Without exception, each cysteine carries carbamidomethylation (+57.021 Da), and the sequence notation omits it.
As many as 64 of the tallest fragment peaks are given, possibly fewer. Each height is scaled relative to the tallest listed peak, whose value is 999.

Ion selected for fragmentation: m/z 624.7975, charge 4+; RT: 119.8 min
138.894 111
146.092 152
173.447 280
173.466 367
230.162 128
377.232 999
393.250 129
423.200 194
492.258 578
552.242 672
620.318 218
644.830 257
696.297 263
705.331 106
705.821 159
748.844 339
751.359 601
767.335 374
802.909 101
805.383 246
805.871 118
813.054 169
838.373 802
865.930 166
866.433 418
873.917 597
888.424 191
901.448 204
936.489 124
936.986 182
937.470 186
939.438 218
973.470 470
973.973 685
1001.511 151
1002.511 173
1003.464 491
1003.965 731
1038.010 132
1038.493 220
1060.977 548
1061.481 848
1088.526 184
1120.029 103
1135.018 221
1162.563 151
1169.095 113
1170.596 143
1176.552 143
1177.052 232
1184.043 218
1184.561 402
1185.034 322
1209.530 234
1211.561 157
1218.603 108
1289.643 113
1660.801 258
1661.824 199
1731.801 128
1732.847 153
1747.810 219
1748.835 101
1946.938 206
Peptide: QNYESGAASFHSLSLHMQDFVK
Confidence in the match: secure
Monoisotopic mass: 2495.1540 Da | Precursor error: +2.8 ppm | Share of listed intensity explained: 70% | Backbone bonds with an ion: 16 of 21 | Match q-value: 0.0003 | Protein match: Prenylcysteine oxidase 1-like (Pcyox1l, Q8C7K6) | Location: 75-96 | Species: Mus musculus | Observed mass: 2495.161 Da
Peak annotations: 393.250 y3, 230.162 z2, 377.232 z3, 492.258 z4, 620.318 z5, 751.359 z6, 888.424 z7, 1001.511 z8, 1088.526 z9, 644.830 z11(2+), 865.930 z15(2+), 901.448 z16(2+), 973.470 z18(2+), 1176.552 z21(2+), 146.092 c1, 423.200 c3, 552.242 c4, 696.297 c6, 767.335 c7, 838.373 c8, 1209.530 c11, 705.331 c13(2+), 748.844 c14(2+), 805.383 c15(2+), 873.917 c16(2+), 939.438 c17(2+), 1003.464 c18(2+), 1060.977 c19(2+), 1184.043 c21(2+), 1002.511 z8+H, 1946.938 z18+H, 973.973 z18(2+) isotope, 1003.965 c18(2+) isotope, 1061.481 c19(2+) isotope, 1177.052 z21(2+) isotope

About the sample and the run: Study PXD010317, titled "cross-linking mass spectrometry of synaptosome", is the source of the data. Source organism: Mus musculus. Experimental condition: run type: fraction series; strain: C57BL/6; material: cerebellum; extract: synaptosome fraction; treatment: DSSO cross-linking; fraction: SCX fraction 19. Proteolysis: trypsin. Peptides were fragmented with ETD and the spectra were recorded on LTQ Orbitrap Elite.